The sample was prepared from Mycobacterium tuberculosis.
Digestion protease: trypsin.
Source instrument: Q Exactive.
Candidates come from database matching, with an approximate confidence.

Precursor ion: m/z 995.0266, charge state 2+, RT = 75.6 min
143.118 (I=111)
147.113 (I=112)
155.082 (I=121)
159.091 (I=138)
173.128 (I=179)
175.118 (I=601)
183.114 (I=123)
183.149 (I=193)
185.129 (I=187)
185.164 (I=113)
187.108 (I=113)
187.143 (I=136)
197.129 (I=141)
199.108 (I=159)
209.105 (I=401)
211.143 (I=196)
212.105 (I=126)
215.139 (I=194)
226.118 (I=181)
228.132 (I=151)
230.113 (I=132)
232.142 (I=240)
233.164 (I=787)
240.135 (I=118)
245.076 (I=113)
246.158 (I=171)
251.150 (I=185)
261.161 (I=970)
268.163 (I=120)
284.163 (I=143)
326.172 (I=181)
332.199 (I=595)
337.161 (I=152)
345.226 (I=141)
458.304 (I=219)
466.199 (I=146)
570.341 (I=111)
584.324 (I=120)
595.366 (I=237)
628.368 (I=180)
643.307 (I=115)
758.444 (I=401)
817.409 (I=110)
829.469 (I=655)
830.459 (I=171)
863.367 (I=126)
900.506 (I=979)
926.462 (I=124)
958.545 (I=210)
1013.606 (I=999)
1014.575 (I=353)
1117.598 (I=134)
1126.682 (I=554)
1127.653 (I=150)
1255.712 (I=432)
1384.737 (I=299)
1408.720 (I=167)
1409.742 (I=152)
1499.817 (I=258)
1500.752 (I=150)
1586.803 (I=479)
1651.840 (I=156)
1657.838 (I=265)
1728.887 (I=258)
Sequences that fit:
1. FLAASDEEILAAYHLVAR - 99%
Elemental formula: C91H141N23O27
Error: +1.0 ppm
Bond coverage: 15 of 17
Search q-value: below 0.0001
From protein: Threonine synthase (thrC, P9WG59)
Protein positions: 272-289
Protein's organism: Mycobacterium tuberculosis
Order not shown by the fragments: F1-L2, S5-D6
Peak identities:
y1: 175.118
internal-LA: 185.129
internal-AAS-H2O: 212.105
internal-AAS: 230.113
a2: 233.164
internal-DE: 245.076
y2: 246.158
internal-HL: 251.150
b2: 261.161
b3: 332.199
y3: 345.226
y4: 458.304
y5: 595.366
y11(2+): 628.368
y6: 758.444
y7: 829.469
b8: 863.367
y8: 900.506
y9: 1013.606
y10: 1126.682
y11: 1255.712
y12: 1384.737
y14: 1586.803
y15: 1657.838
y16: 1728.887